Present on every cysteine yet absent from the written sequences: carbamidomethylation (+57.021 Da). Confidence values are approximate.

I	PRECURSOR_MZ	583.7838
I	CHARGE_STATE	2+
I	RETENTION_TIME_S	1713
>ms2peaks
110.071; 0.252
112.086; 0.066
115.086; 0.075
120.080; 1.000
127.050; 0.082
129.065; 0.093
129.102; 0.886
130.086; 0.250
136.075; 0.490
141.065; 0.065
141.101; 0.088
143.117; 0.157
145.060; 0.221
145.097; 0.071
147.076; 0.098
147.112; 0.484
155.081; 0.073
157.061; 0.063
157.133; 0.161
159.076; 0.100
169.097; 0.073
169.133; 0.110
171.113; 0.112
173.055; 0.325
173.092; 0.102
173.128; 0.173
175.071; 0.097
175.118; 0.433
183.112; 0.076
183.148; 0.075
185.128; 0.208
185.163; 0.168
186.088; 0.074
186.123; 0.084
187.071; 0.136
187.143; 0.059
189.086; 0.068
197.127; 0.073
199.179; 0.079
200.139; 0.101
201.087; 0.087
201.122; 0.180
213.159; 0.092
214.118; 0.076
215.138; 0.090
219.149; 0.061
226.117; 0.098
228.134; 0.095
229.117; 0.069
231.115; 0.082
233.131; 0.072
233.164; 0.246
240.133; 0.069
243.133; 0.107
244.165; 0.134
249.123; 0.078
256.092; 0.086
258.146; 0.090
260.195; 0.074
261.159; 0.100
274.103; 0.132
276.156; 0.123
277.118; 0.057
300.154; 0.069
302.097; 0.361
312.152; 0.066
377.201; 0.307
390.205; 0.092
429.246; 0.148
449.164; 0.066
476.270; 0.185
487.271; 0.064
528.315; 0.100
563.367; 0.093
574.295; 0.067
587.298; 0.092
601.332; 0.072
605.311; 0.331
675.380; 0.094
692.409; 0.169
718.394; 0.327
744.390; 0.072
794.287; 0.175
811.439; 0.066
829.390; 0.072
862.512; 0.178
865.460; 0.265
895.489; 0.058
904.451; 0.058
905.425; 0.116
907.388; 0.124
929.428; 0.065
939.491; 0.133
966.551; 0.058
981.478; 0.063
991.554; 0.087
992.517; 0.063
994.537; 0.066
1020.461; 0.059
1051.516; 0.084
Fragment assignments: 147.112 is y1 +K | 276.156 is y2 +E | 377.201 is y3 +T | 476.270 is y4 +V | 605.311 is y5 +E | 718.394 is y6 +I | 865.460 is y7 +F | 1051.516 is y9 +GE | 173.055 is b2 +N[Deamidated]G | 302.097 is b3 +E | 449.164 is b4 +F | 129.102 is y1-H2O | 130.086 is y1-NH3 | 258.146 is y2-H2O | 587.298 is y5-H2O | 145.060 is a2 | 274.103 is a3 | 120.080 is Imm-F
Leading candidate: N[Deamidated]GEFIEVTEK
Probability correct: 99%
Formula: C51H79N11O20; Theoretical neutral mass: 1165.5503 Da

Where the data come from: Experimental condition: organism: human gut metagenome; material: feces (ex vivo cultured gut microbiota). Digestion enzyme: trypsin. The instrument was Orbitrap Exploris 480, and the fragmentation method was HCD.